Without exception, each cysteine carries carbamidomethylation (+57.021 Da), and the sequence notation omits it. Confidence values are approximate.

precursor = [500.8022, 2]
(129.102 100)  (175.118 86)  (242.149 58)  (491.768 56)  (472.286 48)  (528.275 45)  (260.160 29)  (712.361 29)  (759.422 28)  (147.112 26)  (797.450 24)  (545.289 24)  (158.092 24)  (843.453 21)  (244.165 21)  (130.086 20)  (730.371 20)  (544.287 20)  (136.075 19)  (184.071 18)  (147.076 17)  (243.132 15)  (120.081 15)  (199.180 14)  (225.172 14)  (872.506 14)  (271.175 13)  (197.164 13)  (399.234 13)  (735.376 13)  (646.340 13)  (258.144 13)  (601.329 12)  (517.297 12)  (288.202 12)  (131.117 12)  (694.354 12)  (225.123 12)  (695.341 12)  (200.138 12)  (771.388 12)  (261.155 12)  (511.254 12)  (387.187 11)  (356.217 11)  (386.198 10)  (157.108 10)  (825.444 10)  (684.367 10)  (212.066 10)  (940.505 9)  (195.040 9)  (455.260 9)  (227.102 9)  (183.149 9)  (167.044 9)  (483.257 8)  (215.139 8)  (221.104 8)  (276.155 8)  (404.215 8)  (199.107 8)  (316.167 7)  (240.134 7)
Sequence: KLIEIQEK
Conf.: highly likely
Mods: none
Theoretical neutral mass: 999.5964 Da
Precursor mass error: -6.6 ppm
Intensity explained: 21%
Cleavages seen: 7 of 7
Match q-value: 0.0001
Protein match: Pericentriolar material 1 protein (Pcm1, Q9R0L6)
Organism: Mus musculus
Precursor neutral mass: 999.590 Da
Fragment matches: 147.112 [y1], 276.155 [y2], 404.215 [y3], 517.297 [y4], 646.340 [y5], 759.422 [y6], 872.506 [y7], 129.102 [y1-H2O], 130.086 [y1-NH3], 258.144 [y2-H2O], 387.187 [y3-NH3]

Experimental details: Derived from Mus musculus. Proteins were proteolysed with trypsin. Fragment spectra were generated by HCD and measured on Q Exactive HF.